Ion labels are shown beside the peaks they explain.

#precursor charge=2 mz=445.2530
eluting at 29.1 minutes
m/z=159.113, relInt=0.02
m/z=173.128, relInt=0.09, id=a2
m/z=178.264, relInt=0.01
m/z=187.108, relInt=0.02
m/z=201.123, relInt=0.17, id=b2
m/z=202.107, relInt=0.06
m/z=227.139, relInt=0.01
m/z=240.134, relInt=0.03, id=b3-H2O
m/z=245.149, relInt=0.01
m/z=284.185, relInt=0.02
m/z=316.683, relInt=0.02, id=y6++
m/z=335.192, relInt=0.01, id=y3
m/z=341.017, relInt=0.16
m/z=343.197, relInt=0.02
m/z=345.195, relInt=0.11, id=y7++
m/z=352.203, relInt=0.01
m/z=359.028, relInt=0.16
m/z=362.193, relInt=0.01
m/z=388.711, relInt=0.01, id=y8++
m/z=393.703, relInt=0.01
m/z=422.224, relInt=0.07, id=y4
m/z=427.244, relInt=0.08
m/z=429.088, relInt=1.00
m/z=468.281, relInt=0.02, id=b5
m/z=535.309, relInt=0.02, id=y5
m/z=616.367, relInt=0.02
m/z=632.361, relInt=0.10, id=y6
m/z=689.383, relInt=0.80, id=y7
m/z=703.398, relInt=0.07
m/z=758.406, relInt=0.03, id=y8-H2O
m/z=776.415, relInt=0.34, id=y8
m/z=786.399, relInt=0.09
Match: ISGPISTSK, probability 0.99
Mods: none
Monoisotopic mass: 888.4916 Da
Error: -0.2 ppm
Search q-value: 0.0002
Protein: Cytospin-A (SPECC1L, Q69YQ0)
Protein's organism: Homo sapiens
Observed mass: 888.491 Da

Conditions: Sample species: Homo sapiens. Recorded for this sample: material: brain tumor tissue; clinical group: medulloblastoma; extract: HLA class I immunoprecipitation (W6/32). No enzymatic digestion preceded the measurement of these peptides. Instrument: Orbitrap Fusion Lumos, CID.